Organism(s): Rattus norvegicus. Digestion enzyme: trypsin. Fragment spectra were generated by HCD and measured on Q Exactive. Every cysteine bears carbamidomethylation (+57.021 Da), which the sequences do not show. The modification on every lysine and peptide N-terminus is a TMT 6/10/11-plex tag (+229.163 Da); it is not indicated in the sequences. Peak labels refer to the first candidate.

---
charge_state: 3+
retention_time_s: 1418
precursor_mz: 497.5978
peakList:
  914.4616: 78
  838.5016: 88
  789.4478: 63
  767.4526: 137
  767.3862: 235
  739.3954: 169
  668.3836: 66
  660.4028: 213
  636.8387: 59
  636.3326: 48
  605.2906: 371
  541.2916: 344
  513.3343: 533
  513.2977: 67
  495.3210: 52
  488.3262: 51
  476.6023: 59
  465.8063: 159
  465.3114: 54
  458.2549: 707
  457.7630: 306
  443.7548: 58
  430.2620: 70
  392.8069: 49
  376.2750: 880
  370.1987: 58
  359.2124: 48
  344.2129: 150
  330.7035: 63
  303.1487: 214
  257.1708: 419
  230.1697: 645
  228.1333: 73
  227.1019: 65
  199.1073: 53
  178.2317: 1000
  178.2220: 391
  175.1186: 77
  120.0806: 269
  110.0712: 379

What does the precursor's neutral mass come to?
M = (m/z − 1.00728) × 3 = 1489.772 Da.

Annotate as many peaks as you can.
y1 at 376.2750; y2 at 513.3343; y2^2 at 257.1708; y3 at 660.4028; y3^2 at 330.7035; y4 at 789.4478; y5^2 at 443.7548; b1 at 344.2129; b2 at 458.2549; b3 at 605.2906; y2-H2O at 495.3210; b3-CH4SO at 541.2916; b5-CH4SO at 767.3862; b6-CH4SO at 914.4616; a2 at 430.2620; int(PE-CO) at 199.1073; int(PE) at 227.1019; H immonium at 110.0712; F immonium at 120.0806; tag ion at 230.1697

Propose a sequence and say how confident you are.
NNM(+15.99)PEFHK
Estimated probability: 0.99

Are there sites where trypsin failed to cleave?
There are none.

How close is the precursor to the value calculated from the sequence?
The error is -2.5 ppm relative to the theoretical m/z of 497.5991.